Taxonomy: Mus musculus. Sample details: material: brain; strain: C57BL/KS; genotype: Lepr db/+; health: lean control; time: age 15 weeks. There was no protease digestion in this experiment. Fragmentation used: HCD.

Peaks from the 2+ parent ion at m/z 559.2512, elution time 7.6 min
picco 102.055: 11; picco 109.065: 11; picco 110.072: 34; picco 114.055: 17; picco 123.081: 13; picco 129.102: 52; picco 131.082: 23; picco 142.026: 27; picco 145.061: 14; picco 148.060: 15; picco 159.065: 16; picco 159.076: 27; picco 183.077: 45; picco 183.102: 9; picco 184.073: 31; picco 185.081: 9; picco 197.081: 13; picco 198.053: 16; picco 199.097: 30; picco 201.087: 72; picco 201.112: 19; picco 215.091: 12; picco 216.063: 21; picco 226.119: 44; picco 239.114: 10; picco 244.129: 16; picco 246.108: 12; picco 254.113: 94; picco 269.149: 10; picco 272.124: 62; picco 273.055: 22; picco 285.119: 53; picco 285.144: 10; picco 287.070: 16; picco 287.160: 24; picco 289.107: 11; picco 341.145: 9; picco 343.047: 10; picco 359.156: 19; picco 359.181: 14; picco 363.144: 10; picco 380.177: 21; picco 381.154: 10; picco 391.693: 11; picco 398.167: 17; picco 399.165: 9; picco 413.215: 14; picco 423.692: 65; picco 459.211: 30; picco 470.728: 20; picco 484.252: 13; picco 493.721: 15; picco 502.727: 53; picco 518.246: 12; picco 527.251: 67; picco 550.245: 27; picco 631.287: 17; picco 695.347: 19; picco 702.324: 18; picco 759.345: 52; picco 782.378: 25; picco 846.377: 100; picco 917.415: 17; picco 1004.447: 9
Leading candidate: (+42.01)-ASASGAM(+15.99)AKHE
Conf.: confident, 99%
PTMs: acetylation on the N-terminus and oxidation on M7; Monoisotopic mass: 1116.4870 Da; Mass error: +0.8 ppm; Bonds covered: 10 of 10; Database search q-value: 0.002; Precursor neutral mass: 1116.488 Da; Residues the ladder does not order: none
Ions assigned: y1 = 148.060, y2 = 285.119, y3 = 413.215, y4 = 484.252, y5 = 631.287, y6 = 702.324, y7 = 759.345, y7 2+ = 380.177, y8 = 846.377, y8 2+ = 423.692, y9 = 917.415, y9 2+ = 459.211, y10 = 1004.447, y10 2+ = 502.727, b1 = 114.055, b2 = 201.087, b3 = 272.124, b4 = 359.156, y7-CH4SO = 695.347, y8-CH4SO = 782.378, y8-CH4SO 2+ = 391.693, y10-CH4SO 2+ = 470.728, y10-H2O 2+ = 493.721, b2-H2O = 183.077, b3-H2O = 254.113, b4-H2O = 341.145, b5-H2O = 398.167, a3 = 244.129, precursor-CH4SO 2+ = 527.251, precursor-H2O 2+ = 550.245, int(SA-CO) = 131.082, int(SG) = 145.061, int(SA) = 159.076, int(SAS) = 246.108, imm(E) = 102.055, imm(H) = 110.072